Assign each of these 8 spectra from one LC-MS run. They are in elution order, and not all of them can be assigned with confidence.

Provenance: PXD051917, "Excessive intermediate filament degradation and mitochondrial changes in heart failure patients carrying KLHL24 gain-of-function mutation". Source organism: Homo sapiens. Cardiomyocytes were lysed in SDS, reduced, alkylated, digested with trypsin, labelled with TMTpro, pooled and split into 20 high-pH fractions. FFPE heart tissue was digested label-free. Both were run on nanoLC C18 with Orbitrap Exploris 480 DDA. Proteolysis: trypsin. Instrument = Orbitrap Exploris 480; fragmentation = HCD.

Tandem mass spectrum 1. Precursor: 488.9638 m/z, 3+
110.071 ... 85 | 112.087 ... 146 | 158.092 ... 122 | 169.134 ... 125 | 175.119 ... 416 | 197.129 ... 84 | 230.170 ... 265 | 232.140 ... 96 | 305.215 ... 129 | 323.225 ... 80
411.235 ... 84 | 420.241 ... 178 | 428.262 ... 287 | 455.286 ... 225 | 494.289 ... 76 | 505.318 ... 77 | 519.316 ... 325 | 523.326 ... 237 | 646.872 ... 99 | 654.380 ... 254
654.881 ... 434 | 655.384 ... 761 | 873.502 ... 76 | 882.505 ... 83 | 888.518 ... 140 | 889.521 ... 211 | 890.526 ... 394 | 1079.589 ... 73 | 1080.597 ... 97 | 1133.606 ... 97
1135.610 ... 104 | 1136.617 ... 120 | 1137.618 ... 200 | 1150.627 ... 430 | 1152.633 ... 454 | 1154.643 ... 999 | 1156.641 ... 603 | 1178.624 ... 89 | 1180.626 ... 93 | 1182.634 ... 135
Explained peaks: y1 +R at 175.119; y2 +G at 232.140; y4 +PV at 428.262; y7++ +GK[TMTpro]Q at 523.326; b1 +[TMTpro]-D at 420.241; b3++ +GK[TMTpro] at 455.286; b4++ +Q at 519.316; y1-NH3 at 158.092; y4-NH3 at 411.235; Imm-R-NH3 at 112.087; whole tag at 305.215
Suggested sequence: [TMTpro]-DGK[TMTpro]QPVGR
P(correct): 99%
Mods: a TMTpro tag on the N-terminus and a TMTpro tag on K3
Error: -0.7 ppm
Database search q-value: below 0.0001
Precursor neutral mass: 1463.870 Da

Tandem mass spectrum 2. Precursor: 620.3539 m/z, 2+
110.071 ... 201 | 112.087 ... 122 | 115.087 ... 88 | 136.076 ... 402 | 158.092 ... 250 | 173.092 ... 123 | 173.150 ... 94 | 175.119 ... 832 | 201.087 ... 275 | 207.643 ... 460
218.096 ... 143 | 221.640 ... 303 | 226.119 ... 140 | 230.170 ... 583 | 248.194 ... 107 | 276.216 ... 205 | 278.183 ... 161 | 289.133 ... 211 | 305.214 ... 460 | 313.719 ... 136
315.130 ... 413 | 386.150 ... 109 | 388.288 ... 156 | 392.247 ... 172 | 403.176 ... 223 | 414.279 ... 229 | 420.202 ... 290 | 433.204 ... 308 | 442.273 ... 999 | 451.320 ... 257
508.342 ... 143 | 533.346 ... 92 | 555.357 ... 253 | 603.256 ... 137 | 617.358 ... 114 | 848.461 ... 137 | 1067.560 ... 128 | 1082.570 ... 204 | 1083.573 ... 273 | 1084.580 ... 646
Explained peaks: y1 +R at 175.119; y7 at 848.461; b1 +[TMTpro]-S at 392.247; b3 +PQ at 617.358; y1-NH3 at 158.092; Imm-R-NH3 at 112.087; Imm-Y at 136.076; whole tag at 305.214
Suggested sequence: [TMTpro]-SPQLTAYR
P(correct): 90%
Mods: a TMTpro tag on the N-terminus
Error: -0.9 ppm
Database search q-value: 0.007
Precursor neutral mass: 1238.693 Da

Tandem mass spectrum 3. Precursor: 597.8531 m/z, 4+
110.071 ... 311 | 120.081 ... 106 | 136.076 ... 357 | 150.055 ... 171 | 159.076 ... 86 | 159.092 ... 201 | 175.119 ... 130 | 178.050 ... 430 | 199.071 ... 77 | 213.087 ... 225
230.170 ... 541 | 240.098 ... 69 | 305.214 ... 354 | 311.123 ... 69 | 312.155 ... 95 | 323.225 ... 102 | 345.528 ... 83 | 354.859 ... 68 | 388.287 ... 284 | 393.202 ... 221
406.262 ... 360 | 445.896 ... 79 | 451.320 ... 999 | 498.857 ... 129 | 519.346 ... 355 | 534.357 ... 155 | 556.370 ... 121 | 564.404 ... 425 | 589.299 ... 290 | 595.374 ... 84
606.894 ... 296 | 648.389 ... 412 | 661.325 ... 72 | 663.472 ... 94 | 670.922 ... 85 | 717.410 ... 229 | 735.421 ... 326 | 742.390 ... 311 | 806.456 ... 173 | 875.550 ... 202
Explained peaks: y1 +K[TMTpro] at 451.320; y2 +L at 564.404; y3++ +K[TMTpro] at 498.857; y4++ +D at 556.370; y5++ +T at 606.894; y6++ +Q at 670.922; b1 +[TMTpro]-T at 406.262; b2 +I at 519.346; b3 +E at 648.389; b4 +S at 735.421; b5 +A at 806.456; b4-H2O at 717.410; internal-SA at 159.076; whole tag at 305.214
Suggested sequence: [TMTpro]-TIESANQQTDK[TMTpro]LK[TMTpro]
P(correct): 99%
Mods: a TMTpro tag on the N-terminus, a TMTpro tag on K11 and a TMTpro tag on K13
Error: -0.4 ppm
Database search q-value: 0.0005
Precursor neutral mass: 2387.383 Da

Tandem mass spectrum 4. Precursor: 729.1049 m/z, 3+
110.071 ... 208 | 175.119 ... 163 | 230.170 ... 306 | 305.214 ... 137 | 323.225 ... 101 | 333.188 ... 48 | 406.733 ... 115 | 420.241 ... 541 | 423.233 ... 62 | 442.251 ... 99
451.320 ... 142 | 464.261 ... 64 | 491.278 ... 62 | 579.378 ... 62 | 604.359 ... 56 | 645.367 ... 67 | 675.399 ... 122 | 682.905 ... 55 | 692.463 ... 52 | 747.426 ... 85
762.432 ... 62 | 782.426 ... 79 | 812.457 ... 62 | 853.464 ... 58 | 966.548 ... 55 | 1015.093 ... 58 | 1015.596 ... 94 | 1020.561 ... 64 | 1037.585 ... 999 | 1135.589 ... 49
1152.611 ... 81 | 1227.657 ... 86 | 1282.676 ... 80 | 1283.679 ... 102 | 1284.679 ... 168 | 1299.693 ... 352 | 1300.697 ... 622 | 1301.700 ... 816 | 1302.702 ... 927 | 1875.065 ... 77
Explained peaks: y1 +K[TMTpro] at 451.320; y2 +Q at 579.378; y3 +L at 692.463; b8++ at 682.905; b9++ +E at 747.426; whole tag at 305.214
Suggested sequence: [TMTpro]-AK[TMTpro]VGAAEEELQK[TMTpro]
P(correct): 90%
Mods: a TMTpro tag on the N-terminus, a TMTpro tag on K2 and a TMTpro tag on K12
Error: -0.3 ppm
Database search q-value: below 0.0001
Precursor neutral mass: 2184.293 Da

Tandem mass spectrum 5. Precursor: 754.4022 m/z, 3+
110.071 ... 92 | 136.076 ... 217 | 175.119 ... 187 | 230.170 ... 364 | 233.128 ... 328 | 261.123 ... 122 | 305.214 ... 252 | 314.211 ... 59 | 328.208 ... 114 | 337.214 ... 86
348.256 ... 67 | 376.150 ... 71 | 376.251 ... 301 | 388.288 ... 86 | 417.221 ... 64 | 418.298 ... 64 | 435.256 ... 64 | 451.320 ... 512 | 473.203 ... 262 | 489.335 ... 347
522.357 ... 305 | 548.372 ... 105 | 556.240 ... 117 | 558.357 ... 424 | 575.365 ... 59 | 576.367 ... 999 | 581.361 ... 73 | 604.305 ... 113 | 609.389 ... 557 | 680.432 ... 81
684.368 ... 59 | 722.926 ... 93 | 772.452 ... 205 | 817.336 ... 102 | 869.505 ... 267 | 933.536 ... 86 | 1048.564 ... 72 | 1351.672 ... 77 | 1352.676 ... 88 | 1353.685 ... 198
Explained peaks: y1 +K[TMTpro] at 451.320; y2 +A at 522.357; y3 +S at 609.389; y4 +Y at 772.452; y5 +P at 869.505; y5++ at 435.256; b1 +[TMTpro]-A at 376.251; b2 +L at 489.335; b3 +S at 576.367; b6 +PPY at 933.536; b7 +D at 1048.564; b3-H2O at 558.357; a1 at 348.256; a3 at 548.372; internal-PY-CO at 233.128; internal-PY at 261.123; internal-PYD at 376.150; internal-PPYD at 473.203; Imm-Y at 136.076; whole tag at 305.214
Suggested sequence: [TMTpro]-ALSPPYDTENPYSAK[TMTpro]
P(correct): 99%
Mods: a TMTpro tag on the N-terminus and a TMTpro tag on K15
Error: -1.1 ppm
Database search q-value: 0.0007
Precursor neutral mass: 2260.185 Da

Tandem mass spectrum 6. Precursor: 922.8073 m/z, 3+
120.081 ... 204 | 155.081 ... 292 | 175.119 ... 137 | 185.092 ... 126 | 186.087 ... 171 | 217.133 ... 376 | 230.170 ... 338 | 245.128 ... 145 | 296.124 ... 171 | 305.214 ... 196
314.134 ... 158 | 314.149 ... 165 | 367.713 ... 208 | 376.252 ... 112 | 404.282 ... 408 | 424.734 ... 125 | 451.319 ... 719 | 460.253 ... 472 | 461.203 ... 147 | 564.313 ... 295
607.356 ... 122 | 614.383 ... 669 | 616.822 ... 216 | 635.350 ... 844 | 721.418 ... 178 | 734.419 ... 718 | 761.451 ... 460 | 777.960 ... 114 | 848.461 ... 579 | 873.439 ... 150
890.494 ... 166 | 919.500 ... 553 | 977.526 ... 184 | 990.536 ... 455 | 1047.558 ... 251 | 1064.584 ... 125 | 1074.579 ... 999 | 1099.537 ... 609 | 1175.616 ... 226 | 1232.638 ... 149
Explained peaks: y1 +K[TMTpro] at 451.319; y2 +Y at 614.383; y3 +F at 761.451; y4 +E at 890.494; y5 +S at 977.526; y6 +P at 1074.579; b1 +[TMTpro]-V at 404.282; b2 +C[Carbamidomethyl] at 564.313; b3 +A at 635.350; b4 +V at 734.419; b5 +N at 848.461; b6 +A at 919.500; b7 +A at 990.536; b8 +G at 1047.558; b9 +Q at 1175.616; b10 +G at 1232.638; a3 at 607.356; internal-GP at 155.081; internal-PS at 185.092; internal-NA at 186.087; internal-PF-CO at 217.133; internal-PF at 245.128; internal-SEP-H2O at 296.124; internal-SEP at 314.134; internal-PFSE at 461.203; Imm-F at 120.081; whole tag at 305.214
Suggested sequence: [TMTpro]-VC[Carbamidomethyl]AVNAAGQGPFSEPSEFYK[TMTpro]
P(correct): 99%
Mods: a TMTpro tag on the N-terminus, carbamidomethylation on C2 and a TMTpro tag on K20
Error: +0.7 ppm
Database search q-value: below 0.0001
Precursor neutral mass: 2765.400 Da

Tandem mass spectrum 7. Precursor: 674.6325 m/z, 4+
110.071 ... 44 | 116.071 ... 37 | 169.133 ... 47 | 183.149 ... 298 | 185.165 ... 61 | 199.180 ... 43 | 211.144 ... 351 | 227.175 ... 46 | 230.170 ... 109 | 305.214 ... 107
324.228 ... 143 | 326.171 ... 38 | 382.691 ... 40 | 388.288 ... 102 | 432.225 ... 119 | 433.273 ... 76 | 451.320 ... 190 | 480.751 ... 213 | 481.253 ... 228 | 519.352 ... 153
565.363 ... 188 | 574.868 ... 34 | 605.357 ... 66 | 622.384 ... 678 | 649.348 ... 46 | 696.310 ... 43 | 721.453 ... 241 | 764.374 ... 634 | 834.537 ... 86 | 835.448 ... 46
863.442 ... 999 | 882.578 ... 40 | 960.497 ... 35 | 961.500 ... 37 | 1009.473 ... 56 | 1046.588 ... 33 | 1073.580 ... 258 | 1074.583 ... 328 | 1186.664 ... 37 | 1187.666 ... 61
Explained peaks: y1 +K[TMTpro] at 451.320; y4++ +PGK[TMTpro] at 519.352; b6 at 696.310; b9 +LAE at 1009.473; y5-NH3++ at 574.868; Imm-H at 110.071; whole tag at 305.214
Suggested sequence: [Acetyl]-SNPFAHLAEPLDPVQPGK[TMTpro]K[TMTpro]
P(correct): 60%
Precursor neutral mass: 2694.501 Da

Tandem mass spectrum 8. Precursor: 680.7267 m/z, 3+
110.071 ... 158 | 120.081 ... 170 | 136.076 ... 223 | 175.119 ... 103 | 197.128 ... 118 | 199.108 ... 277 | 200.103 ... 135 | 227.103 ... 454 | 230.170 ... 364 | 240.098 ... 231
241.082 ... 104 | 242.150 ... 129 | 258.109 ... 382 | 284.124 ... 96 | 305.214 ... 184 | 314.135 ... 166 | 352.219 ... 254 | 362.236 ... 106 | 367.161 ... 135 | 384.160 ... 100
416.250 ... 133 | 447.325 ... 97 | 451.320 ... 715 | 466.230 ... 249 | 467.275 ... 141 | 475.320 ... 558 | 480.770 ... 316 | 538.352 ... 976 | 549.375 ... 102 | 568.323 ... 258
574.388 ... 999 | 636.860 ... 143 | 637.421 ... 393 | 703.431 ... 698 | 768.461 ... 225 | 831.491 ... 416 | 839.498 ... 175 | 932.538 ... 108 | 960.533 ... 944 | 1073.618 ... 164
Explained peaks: y1 +K[TMTpro] at 451.320; y2 +S at 538.352; y3 +V at 637.421; y4 +M at 768.461; y5 +A at 839.498; b1 +[TMTpro]-G at 362.236; b2 +I at 475.320; b3 +V at 574.388; b4 +E at 703.431; b5 +Q at 831.491; b6 +E at 960.533; b7 +I at 1073.618; a2 at 447.325; a6 at 932.538; internal-QA at 200.103; internal-EQ-H2O at 240.098; internal-IQ at 242.150; internal-EQ at 258.109; whole tag at 305.214
Suggested sequence: [TMTpro]-GIVEQEIQAMVSK[TMTpro]
P(correct): 99%
Mods: a TMTpro tag on the N-terminus and a TMTpro tag on K13
Error: +0.0 ppm
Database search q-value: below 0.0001
Precursor neutral mass: 2039.158 Da